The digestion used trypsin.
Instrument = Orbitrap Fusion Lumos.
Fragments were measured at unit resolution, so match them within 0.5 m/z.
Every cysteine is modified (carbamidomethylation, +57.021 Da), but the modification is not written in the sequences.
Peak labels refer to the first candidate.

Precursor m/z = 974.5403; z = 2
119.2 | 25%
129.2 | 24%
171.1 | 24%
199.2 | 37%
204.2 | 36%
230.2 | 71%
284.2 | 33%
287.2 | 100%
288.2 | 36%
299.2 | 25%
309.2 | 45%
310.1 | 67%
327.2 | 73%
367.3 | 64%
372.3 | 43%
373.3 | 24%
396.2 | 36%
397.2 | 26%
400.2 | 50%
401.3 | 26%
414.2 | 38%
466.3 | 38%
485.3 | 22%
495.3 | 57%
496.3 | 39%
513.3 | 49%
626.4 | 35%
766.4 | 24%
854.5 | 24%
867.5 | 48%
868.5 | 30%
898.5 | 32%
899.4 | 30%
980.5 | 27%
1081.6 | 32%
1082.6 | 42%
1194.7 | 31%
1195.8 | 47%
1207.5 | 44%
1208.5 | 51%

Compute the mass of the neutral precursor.
Subtract 1.00728 from the m/z and multiply the result by 2: 1947.066 Da.

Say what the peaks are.
204.2 y2 +GK | 367.3 y3 +Y | 466.3 y4 +V | 766.4 y7 +SNV | 980.5 y9 +IT | 1081.6 y10 +T | 1194.7 y11 +L | 129.2 b2 or y1-18 | 867.5 y8 or b9

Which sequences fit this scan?
GAIPTQSVLTITSNVVYGK, probability 99%

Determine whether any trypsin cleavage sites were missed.
No site was missed.